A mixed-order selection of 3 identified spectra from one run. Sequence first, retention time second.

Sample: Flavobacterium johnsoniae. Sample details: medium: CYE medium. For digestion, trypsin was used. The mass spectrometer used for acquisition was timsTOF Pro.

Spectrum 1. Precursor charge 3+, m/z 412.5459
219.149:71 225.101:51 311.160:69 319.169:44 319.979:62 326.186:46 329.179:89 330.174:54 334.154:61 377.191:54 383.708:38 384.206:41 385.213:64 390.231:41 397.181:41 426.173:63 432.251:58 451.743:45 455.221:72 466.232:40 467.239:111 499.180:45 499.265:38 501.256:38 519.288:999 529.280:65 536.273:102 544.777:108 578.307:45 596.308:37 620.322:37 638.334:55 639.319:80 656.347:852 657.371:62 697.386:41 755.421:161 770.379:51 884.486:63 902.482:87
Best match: FGEFVHSLSGR - 99%
Peaks accounted for: y3 = 319.17, y4 = 432.25, y5 = 519.29, y6 = 656.35, y7 = 755.42, y8 = 902.48, y8^2 = 451.74, y10^2 = 544.78, y6-18 = 638.33, y6-17 = 639.32, y8-18 = 884.49, y10-17^2 = 536.27
Elution time: 49.4 minutes

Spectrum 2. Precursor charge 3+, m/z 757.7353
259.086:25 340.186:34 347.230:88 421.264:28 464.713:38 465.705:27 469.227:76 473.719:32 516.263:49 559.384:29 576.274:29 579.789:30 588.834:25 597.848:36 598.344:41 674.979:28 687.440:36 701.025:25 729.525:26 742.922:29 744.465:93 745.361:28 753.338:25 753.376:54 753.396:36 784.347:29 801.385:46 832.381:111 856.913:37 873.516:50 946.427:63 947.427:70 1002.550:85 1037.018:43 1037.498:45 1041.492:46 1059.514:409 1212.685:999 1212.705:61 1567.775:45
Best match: DKIQEMSNIPLEEGQVIISK - 99%
Peaks accounted for: y3 = 347.23, y5 = 559.38, y6 = 687.44, y7 = 744.47, y9 = 1002.55, y11 = 1212.69, b6 = 745.36, b7 = 832.38, b8 = 946.43, b8^2 = 473.72, b9 = 1059.51, b15^2 = 856.91, y11-18^2 = 597.85, b3-17 = 340.19, b8-18^2 = 464.71, internal-PLEE = 469.23, b8 13C = 947.43
Elution time: 71.6 minutes

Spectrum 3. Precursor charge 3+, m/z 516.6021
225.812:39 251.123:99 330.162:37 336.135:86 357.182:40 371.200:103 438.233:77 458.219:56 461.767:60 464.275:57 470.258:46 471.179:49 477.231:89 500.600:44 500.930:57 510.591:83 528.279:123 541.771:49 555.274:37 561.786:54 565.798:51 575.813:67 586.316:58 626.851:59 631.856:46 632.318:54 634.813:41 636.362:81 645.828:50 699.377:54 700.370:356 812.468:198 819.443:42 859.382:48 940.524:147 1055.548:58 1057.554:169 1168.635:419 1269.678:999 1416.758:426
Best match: MFTIDQIKEAHSK - 99%
Peaks accounted for: y3 = 371.20, y6 = 699.38, y7 = 812.47, y8 = 940.52, y9 = 1055.55, y9^2 = 528.28, y10 = 1168.64, y11 = 1269.68, y12 = 1416.76, y8-18^2 = 461.77, y10-18^2 = 575.81, y12-17^2 = 700.37, a2 = 251.12, parent-18^3 = 510.59
Elution time: 42.8 minutes